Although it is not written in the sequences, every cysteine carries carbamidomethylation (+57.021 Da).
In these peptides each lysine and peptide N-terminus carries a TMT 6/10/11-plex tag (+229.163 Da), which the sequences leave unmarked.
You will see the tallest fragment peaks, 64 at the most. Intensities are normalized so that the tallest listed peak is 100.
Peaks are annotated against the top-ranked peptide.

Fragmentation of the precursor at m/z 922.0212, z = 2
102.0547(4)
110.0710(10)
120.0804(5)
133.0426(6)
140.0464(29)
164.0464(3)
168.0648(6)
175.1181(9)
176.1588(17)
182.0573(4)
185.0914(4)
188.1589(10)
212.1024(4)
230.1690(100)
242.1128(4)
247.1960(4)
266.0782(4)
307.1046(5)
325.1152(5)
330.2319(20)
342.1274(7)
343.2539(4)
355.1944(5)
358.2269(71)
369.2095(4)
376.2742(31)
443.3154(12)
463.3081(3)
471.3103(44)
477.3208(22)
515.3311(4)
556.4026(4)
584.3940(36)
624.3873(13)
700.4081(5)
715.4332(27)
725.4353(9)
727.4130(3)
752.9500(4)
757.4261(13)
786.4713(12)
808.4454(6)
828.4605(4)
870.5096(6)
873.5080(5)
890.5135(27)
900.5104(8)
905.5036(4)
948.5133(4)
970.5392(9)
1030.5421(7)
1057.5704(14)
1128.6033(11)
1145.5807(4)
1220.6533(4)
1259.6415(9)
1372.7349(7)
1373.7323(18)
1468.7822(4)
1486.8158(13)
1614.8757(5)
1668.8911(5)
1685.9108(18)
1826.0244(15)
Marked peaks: F immonium (120.0804), tag ion (230.1690), a1 (330.2319), b1 (358.2269), y1 (376.2742), a2 (443.3154), b2 (471.3103), y2 (477.3208), a3 (556.4026), b3 (584.3940), y3 (624.3873), b4 (715.4332), y4 (725.4353), b5 (786.4713), b6 (873.5080), y7 (970.5392), y8 (1057.5704), y9 (1128.6033), y10 (1259.6415), y11 (1372.7349), y12-NH3 (1468.7822)
Peptide candidates:
1) QILMASGSTTFTK (99%)
Modified residues: only the fixed ones
Formula: C76[13C]8H141N17[15N]2O24S
Theoretical neutral mass: 1842.0327 Da
Bonds covered: 10 of 12
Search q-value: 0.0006
Source protein: MPN domain-containing protein (NEMVEDRAFT_v1g185061, A7S335)
Position in protein: 1185-1197
Stretches of unproven order: G7-T9

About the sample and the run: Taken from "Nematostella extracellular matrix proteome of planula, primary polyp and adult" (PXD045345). Biological source: Nematostella vectensis. The sample: material: decellularized mesoglea (extracellular matrix). Protein digestion was performed with trypsin. The data come from Q Exactive.